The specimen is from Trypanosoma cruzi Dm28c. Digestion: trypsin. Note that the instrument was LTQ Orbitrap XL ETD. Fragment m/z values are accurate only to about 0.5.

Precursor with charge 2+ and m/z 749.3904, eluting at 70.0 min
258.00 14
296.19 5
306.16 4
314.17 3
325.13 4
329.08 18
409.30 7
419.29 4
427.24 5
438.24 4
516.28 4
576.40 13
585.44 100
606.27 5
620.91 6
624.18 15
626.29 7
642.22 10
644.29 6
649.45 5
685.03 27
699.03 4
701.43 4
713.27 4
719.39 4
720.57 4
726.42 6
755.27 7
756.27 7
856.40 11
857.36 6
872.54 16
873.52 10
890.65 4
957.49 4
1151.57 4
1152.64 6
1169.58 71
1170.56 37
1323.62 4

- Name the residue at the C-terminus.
  R, arginine.

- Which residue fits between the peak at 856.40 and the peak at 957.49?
  The peaks are 101.09 apart, matching threonine (T) with residue mass 101.05.

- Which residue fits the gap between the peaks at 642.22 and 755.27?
  Gap 113.05: leucine or isoleucine (L/I), residue mass 113.08.

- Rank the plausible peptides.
  (ac)-SAGAPDTLPLNLMR
ID confidence: confident, 99%

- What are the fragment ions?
  258.00  b3+
306.16  y2+
329.08  b4+
419.29  y3+
516.28  y4-NH3+
576.40  y10-H2O++
585.44  y10++
620.91  y11++
624.18  b7-H2O+
642.22  b7+
649.45  y12++
685.03  y13++
726.42  y6-NH3+
755.27  b8+
856.40  y7+
857.36  y7+ iso1
957.49  y8+
1151.57  y10-H2O+
1152.64  y10-NH3+
1169.58  y10+
1170.56  y10+ iso1
1323.62  b13+

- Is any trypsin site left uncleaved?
  The peptide contains none.

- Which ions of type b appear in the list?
  b3, b4, b7, b8 and b13.

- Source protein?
  Methyltransferase (C3747_57g100, A0A2V2WT05), residues 2 to 15; it is shared, with other genes numbering 5.